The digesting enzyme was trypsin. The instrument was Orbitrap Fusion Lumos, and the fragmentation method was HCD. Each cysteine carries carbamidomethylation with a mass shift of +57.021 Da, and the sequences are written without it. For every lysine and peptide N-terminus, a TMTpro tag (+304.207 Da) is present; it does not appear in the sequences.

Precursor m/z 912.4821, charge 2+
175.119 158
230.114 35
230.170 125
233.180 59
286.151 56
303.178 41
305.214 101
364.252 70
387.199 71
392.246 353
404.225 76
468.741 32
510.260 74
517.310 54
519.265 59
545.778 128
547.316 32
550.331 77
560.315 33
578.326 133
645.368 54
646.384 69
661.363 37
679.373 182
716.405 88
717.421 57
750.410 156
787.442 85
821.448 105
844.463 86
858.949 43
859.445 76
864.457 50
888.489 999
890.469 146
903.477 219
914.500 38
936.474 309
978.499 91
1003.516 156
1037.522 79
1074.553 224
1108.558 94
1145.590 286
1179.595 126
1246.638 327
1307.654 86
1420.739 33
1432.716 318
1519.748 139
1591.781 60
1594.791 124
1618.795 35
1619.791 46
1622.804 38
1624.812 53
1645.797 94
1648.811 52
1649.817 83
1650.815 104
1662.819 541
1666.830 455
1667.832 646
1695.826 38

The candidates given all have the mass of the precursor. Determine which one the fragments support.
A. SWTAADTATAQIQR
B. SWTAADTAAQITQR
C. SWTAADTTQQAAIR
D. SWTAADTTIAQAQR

B, which is SWTAADTAAQITQR.

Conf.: very high
What each peak is:
ion	m/z
y1	175.119
y2	303.178
y3	404.225
y4	517.310
y5	645.368
y6	716.405
y7	787.442
y8	888.489
y9	1003.516
y10	1074.553
y11	1145.590
y12	1246.638
y13	1432.716
b1	392.246
b2	578.326
b3	679.373
b4	750.410
b5	821.448
b6	936.474
b7	1037.522
b8	1108.558
b9	1179.595
b10	1307.654
b11	1420.739
y2-17	286.151
y3-17	387.199
b2-18	560.315
b3-18	661.363
a1	364.252
a2	550.331
prec-18^2+	903.477
internal TQ	230.114
intact tag	305.214